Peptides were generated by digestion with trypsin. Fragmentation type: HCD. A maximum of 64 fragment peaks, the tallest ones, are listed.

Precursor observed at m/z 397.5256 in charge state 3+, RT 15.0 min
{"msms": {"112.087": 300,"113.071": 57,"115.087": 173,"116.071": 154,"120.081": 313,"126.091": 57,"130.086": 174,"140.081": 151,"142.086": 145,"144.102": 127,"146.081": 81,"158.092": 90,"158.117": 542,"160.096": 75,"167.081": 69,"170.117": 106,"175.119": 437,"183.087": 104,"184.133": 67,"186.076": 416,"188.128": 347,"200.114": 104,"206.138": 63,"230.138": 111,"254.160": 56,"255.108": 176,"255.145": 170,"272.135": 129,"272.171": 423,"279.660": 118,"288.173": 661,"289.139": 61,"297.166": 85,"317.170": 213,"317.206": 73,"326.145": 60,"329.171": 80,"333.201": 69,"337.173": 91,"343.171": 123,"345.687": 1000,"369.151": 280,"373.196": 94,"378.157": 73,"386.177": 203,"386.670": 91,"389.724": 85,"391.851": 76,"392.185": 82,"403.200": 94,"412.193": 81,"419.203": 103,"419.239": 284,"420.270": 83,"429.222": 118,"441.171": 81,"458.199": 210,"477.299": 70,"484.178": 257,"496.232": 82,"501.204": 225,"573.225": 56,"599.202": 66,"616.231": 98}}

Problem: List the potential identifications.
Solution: (carb)-RADDDRFPR
Confidence: 99%

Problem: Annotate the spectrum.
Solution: 175.119 (y1), 272.171 (y2), 419.239 (y3), 288.173 (y4++), 345.687 (y5++), 403.200 (y6++), 496.232 (y8++), 200.114 (b1), 386.177 (b3), 501.204 (b4), 616.231 (b5), 386.670 (b6++), 158.092 (y1-NH3), 254.160 (y2-H2O), 255.145 (y2-NH3), 279.660 (y4-NH3++), 337.173 (y5-NH3++), 369.151 (b3-NH3), 484.178 (b4-NH3), 599.202 (b5-NH3), 378.157 (b6-NH3++), 391.851 (prec-NH3+++), 272.135 (int(DR)), 419.203 (int(DRF)), 112.087 (immonium R-NH3), 120.081 (immonium F), 392.185 (prec-NH3+++ iso1)

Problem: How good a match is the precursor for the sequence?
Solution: m/z calculated: 397.5269. Resulting error: -3.2 ppm.

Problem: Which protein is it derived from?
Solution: Eukaryotic translation initiation factor 3 subunit A (EIF3A, Q14152), residues 1151 to 1159.

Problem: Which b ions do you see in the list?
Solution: b1, b3, b4, b5 and b6.